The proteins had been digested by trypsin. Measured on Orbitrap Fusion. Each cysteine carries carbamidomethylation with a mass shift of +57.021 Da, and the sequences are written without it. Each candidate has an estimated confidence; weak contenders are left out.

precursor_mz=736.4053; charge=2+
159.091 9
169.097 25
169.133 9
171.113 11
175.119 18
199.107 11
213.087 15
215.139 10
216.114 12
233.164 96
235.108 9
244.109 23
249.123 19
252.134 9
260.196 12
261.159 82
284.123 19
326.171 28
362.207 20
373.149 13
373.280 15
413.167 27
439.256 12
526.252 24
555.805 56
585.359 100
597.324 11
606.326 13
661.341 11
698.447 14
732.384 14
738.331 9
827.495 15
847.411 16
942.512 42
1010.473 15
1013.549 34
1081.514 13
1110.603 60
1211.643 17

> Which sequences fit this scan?
1. LFTPADEIPDLIK [near certain, 99%]

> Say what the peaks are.
169.097 = int PA | 171.113 = int TP-CO | 199.107 = int TP | 213.087 = int PD | 233.164 = a2+ | 249.123 = int FT | 260.196 = y2+ | 261.159 = b2+ | 284.123 = int PAD | 326.171 = int IPD | 362.207 = b3+ | 373.280 = y3+ | 413.167 = int PADE | 439.256 = int IPDL | 526.252 = int PADEI | 555.805 = y10++ | 585.359 = y5+ | 597.324 = y11-H2O++ | 606.326 = y11++ | 698.447 = y6+ | 942.512 = y8+ | 1013.549 = y9+ | 1081.514 = b10-H2O+ | 1110.603 = y10+ | 1211.643 = y11+
Likely co-fragmented peptide: GWELYGSPAYAYDAANGIMR, charge 3, m/z 735.67; its peaks: 175.119 = y1+ | 244.109 = b2+ | 373.149 = b3+ | 661.341 = y6+ | 732.384 = y7+ | 847.411 = y8+ | 1010.473 = y9+